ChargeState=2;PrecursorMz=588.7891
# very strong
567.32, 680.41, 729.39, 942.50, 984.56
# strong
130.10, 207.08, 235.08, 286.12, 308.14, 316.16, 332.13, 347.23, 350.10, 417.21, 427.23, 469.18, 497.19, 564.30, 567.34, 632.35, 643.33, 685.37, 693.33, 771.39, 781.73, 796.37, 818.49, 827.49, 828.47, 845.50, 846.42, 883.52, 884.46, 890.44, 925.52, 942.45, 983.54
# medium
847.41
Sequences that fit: {"M[Oxidation]SDFLGYSLK": "85%", "M[Oxidation]SDFLGYSIK": "15%"}
I/L variants: identical fragment masses.
Mods: oxidation on M1
Molecular formula: C53H81N11O17S
Calculated mass: 1175.5533 Da
Precursor error: +8.8 ppm
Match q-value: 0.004
What each peak is (top candidate): 680.41 is y6; 567.32 is y5; 942.50 is y8; 469.18 is a4; 827.49 is y7; 235.08 is b2; 350.10 is b3; 207.08 is a2; 347.23 is y3; 497.19 is b4

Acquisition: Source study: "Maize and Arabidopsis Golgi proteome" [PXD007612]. The study covers Arabidopsis thaliana and Zea mays. Protease: trypsin. Data acquired on TripleTOF 5600.